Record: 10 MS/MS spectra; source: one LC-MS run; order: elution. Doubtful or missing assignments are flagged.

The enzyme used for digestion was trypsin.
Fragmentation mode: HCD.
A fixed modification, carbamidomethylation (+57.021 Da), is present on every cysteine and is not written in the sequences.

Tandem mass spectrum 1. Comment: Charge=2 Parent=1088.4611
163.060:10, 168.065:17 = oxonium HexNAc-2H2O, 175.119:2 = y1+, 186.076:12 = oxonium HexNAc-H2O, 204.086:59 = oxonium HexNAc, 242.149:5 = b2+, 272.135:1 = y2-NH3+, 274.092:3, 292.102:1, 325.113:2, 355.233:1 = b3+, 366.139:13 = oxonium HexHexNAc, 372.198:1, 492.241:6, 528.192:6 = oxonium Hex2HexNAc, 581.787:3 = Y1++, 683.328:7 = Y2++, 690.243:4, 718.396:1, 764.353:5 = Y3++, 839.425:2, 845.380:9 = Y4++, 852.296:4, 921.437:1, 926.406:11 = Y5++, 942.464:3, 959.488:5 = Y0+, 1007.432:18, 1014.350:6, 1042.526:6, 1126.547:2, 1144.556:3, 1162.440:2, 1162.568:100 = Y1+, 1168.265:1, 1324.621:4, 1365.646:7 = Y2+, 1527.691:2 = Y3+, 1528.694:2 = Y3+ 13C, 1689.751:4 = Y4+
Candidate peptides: {"LQLSNDNR plus an N-glycan near 1216 Da; its composition is open": "90%"}

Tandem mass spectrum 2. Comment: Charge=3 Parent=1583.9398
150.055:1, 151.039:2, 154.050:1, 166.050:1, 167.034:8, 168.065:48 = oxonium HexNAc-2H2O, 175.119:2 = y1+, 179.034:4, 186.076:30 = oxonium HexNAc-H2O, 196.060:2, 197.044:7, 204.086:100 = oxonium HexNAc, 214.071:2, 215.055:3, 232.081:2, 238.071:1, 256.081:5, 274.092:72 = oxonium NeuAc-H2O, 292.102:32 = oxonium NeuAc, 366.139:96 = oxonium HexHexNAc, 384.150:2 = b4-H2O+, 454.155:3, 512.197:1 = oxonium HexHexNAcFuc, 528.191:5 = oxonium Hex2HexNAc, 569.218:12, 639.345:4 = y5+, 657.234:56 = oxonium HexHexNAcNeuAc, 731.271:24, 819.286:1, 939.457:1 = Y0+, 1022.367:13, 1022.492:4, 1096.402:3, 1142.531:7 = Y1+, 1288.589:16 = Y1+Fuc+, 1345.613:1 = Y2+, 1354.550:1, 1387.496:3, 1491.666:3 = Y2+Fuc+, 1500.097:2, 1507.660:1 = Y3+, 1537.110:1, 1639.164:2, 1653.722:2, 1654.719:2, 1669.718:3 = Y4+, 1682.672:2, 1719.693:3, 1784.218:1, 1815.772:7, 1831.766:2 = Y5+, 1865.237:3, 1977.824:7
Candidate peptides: {"ANDTSYIR, glycosylated (about 3809 Da of glycan, composition uncertain), taking the precursor as the M+1 isotope peak": "90%"}

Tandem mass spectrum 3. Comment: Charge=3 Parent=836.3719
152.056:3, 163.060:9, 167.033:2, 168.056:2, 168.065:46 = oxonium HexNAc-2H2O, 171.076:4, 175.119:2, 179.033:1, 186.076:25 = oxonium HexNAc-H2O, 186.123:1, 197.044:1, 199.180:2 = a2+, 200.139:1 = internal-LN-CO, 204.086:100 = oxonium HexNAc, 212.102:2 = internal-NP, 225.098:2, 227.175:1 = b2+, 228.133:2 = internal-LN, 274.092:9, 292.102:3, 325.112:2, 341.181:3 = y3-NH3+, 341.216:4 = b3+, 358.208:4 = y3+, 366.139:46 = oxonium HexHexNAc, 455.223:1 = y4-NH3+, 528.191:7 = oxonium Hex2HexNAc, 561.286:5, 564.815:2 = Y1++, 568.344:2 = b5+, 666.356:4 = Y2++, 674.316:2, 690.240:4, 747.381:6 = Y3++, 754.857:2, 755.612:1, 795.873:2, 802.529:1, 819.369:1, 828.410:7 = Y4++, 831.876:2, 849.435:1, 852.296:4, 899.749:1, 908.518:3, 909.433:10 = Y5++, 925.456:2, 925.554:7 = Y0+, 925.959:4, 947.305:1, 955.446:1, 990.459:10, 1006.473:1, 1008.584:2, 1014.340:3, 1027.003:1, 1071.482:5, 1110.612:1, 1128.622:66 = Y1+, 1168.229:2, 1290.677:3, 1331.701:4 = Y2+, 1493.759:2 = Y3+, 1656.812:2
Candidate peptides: {"LLNINPNK with an N-glycan of about 1582 Da, composition not settled": "90%"}

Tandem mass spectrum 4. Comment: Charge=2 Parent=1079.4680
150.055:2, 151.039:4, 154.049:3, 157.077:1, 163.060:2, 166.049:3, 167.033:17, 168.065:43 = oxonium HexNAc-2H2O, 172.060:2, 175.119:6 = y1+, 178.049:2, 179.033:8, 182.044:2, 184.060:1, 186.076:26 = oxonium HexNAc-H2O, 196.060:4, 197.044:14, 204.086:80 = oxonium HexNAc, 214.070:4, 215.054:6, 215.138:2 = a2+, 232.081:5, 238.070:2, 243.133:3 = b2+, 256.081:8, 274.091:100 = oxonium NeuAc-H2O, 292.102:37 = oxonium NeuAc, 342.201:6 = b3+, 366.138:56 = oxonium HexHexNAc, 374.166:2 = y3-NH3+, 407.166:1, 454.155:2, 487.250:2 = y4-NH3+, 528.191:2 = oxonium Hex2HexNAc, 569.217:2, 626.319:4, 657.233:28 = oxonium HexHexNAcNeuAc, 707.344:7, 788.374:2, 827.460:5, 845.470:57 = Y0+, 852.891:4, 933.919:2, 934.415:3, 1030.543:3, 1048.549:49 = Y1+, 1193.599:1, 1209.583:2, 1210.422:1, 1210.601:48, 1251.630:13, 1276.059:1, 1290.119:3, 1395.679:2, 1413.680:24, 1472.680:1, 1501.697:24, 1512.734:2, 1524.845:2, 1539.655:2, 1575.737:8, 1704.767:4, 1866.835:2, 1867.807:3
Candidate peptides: {"EIVIS[Glycan:O-HexNAc2Hex2NeuAc2]ER": "90%"}

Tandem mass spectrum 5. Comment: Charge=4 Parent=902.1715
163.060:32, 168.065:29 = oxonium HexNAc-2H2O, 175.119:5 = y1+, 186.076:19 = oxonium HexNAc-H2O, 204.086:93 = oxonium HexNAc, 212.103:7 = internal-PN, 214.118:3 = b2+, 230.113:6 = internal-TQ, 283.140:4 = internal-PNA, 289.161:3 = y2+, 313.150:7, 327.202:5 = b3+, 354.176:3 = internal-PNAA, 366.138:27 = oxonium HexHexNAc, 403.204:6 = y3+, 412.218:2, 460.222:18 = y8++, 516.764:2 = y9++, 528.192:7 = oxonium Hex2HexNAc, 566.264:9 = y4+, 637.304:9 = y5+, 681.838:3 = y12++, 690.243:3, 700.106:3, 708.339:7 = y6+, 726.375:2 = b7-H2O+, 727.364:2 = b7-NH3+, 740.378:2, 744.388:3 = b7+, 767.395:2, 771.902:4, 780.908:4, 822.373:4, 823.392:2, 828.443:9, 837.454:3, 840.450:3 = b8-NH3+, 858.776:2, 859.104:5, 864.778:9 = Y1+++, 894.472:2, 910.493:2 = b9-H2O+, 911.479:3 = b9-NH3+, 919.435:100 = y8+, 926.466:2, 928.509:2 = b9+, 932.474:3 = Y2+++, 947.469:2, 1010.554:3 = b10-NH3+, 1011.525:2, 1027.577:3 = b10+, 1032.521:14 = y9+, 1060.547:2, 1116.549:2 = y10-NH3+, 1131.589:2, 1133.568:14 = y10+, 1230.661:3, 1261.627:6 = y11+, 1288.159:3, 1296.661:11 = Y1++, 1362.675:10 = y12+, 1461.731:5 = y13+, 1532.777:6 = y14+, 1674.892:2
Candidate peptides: {"VN[Glycan:HexNAc2Hex5]LTTNTIAVTQTLPNAAYNNR": "90%"}

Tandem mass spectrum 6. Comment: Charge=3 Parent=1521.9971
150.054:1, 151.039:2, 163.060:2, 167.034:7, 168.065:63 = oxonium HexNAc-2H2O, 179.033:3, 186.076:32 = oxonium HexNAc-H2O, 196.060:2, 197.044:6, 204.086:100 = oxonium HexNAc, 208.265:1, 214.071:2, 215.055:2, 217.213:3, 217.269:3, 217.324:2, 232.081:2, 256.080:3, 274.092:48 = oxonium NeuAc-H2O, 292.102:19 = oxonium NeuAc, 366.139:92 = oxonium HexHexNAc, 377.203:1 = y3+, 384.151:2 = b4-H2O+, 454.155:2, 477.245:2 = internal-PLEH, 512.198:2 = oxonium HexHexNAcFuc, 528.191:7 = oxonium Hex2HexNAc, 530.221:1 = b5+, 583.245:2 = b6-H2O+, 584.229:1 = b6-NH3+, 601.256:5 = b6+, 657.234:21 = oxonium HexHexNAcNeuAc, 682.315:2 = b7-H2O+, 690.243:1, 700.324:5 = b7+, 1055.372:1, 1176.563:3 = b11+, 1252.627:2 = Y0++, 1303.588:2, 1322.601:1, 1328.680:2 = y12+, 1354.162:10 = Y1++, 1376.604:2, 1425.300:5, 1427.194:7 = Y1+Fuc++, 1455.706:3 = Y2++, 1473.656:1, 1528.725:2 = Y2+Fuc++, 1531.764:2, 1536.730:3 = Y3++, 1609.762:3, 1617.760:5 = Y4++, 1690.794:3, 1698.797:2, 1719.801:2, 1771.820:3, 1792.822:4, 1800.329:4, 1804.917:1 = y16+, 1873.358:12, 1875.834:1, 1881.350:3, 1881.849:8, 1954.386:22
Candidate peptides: {"DGTQQAVPLEHPSSPWGLN[Glycan:HexNAc4Hex5Fuc1NeuAc1]LTEK": "90%"}

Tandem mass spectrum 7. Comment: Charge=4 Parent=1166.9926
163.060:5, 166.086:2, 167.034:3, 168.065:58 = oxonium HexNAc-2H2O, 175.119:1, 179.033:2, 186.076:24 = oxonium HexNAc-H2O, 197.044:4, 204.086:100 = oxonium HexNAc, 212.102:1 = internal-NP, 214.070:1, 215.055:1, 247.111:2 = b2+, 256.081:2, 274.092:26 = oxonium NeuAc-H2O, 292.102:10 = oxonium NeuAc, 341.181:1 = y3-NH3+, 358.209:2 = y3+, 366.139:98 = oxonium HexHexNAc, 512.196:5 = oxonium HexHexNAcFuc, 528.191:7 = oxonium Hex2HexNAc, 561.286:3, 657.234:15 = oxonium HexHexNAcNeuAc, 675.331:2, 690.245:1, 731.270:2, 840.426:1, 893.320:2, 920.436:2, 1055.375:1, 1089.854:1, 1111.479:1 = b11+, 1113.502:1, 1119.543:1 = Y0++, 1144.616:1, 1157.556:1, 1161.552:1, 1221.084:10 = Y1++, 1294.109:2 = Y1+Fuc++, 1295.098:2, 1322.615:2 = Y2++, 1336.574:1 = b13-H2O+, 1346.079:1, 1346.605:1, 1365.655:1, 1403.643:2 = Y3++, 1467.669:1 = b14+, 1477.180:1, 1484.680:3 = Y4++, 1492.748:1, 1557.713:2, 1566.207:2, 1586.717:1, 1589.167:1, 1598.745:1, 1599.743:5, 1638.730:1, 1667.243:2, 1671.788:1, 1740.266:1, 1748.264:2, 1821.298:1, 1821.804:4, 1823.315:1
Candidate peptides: {"VM[Oxidation]YTTQGGGEAWGISVLNPN[Glycan:HexNAc5Hex6Fuc1NeuAc1]K with an M+2 precursor": "90%"}

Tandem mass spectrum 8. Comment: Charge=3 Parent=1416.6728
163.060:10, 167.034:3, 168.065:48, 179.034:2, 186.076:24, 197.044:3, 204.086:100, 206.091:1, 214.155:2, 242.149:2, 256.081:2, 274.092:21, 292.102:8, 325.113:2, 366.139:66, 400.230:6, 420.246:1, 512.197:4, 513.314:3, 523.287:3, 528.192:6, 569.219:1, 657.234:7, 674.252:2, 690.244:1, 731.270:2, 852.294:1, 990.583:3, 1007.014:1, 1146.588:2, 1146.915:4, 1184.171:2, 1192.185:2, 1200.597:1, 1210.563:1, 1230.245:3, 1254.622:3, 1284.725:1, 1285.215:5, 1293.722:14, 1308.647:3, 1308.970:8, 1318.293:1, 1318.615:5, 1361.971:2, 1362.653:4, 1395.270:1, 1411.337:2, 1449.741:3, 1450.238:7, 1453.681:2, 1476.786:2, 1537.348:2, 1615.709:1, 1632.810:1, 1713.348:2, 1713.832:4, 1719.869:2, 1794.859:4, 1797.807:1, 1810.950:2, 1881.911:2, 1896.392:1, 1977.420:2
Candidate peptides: no confident match

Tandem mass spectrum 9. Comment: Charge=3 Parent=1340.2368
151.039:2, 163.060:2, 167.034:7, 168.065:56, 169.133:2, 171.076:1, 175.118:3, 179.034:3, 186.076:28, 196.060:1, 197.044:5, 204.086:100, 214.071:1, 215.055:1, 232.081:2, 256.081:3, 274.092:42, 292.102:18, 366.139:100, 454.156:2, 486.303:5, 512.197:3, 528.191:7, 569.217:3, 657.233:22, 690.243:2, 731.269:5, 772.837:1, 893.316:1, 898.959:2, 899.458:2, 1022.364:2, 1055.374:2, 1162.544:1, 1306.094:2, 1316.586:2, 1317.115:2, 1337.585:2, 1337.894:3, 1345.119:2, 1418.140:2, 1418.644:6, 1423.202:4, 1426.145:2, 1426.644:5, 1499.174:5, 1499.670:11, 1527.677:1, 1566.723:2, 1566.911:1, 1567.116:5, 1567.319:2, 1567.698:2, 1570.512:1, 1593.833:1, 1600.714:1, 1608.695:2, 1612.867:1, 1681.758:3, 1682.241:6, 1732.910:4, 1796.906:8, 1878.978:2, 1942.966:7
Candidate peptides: unassigned

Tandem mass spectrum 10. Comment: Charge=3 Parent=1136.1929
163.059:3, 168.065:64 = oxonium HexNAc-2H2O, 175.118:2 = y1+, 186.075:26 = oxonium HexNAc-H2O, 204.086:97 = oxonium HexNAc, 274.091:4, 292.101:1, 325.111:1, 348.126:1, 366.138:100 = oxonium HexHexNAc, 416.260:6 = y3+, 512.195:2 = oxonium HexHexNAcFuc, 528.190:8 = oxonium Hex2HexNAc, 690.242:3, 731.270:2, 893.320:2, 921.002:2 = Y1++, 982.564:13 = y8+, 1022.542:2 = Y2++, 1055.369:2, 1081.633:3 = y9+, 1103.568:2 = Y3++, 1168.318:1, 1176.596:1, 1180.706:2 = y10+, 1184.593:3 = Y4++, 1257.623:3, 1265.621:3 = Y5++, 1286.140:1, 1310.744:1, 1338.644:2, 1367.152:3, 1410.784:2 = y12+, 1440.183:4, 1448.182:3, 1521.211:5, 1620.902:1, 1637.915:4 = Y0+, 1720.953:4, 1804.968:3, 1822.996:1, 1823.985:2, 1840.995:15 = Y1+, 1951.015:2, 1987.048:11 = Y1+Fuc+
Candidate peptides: {"NLTEVVPQLLDQLR with an N-glycan of about 1769 Da, composition not settled": "90%"}